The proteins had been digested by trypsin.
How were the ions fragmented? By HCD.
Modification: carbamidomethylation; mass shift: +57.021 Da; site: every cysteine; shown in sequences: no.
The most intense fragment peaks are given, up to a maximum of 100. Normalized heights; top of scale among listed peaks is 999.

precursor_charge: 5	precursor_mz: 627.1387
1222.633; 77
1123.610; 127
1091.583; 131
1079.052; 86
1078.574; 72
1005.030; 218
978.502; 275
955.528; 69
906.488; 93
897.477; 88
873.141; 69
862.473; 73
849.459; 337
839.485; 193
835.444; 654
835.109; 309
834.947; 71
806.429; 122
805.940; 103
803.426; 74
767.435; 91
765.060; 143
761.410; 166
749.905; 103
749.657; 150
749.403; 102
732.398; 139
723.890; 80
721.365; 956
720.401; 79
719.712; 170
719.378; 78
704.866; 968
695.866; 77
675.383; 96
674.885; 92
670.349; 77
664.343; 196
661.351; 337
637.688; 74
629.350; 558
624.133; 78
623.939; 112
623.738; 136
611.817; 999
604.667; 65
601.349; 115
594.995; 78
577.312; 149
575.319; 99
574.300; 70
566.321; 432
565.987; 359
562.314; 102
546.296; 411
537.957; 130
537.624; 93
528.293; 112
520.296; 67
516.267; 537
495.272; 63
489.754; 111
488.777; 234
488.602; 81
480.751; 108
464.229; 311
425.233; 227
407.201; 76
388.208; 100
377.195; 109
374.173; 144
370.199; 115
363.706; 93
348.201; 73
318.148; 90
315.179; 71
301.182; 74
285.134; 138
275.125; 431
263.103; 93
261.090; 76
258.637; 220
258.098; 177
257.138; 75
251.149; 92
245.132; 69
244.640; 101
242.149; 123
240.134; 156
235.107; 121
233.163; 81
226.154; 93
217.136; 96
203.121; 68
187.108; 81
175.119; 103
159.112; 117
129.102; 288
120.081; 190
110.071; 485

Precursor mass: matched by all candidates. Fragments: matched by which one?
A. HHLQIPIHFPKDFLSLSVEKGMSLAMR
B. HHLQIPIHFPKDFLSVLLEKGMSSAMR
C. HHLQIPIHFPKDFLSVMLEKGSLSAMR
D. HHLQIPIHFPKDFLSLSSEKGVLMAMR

C fits best. Matches (b and y ions) = 31 for A, 34 for B, 41 for C and 31 for D.

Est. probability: 99%
Peak identities: {"imm(H)": 110.071, "imm(F)": 120.081, "SV-CO internal": 159.112, "y(1)": 175.119, "SV internal": 187.108, "ML-CO internal": 217.136, "PK internal": 226.154, "DF-CO internal": 235.107, "LQ internal": 242.149, "ML internal": 245.132, "HL internal": 251.149, "HF-CO internal": 257.138, "b(4)(2+)": 258.637, "DF internal": 263.103, "b(2)": 275.125, "HF internal": 285.134, "b(5)(2+)": 315.179, "SVM internal": 318.148, "PIH internal": 348.201, "b(6)(2+)": 363.706, "b(3)-H2O": 370.199, "MLE internal": 374.173, "y(3)": 377.195, "b(3)": 388.208, "y(8)(2+)": 425.233, "y(4)": 464.229, "y(9)-H2O(2+)": 480.751, "b(12)(3+)": 488.602, "b(8)(2+)": 488.777, "y(9)(2+)": 489.754, "PIHF internal": 495.272, "b(4)": 516.267, "b(13)(3+)": 537.624, "b(13)(3+) M+1": 537.957, "y(10)(2+)": 546.296, "b(9)(2+)": 562.314, "b(14)(3+)": 575.319, "y(5)": 577.312, "y(11)(2+)": 611.817, "precursor-NH3(5+)": 623.738, "precursor-NH3(5+) M+1": 623.939, "b(5)": 629.350, "y(12)(2+)": 661.351, "y(6)": 664.343, "b(11)(2+)": 674.885, "b(11)(2+) M+1": 675.383, "y(13)-H2O(2+)": 695.866, "y(13)(2+)": 704.866, "y(19)(3+)": 719.378, "y(19)(3+) M+1": 719.712, "y(7)": 721.365, "b(12)-NH3(2+)": 723.890, "b(12)(2+)": 732.398, "y(14)(2+)": 761.410, "y(20)(3+)": 765.060, "y(15)(2+)": 834.947, "y(22)(3+)": 835.109, "y(22)(3+) M+1": 835.444, "b(7)": 839.485, "y(8)": 849.459, "b(14)(2+)": 862.473, "b(15)-NH3(2+)": 897.477, "b(16)(2+)": 955.528, "y(9)": 978.502, "y(18)(2+)": 1005.030, "y(19)(2+)": 1078.574, "y(10)": 1091.583, "b(9)": 1123.610, "y(11)": 1222.633}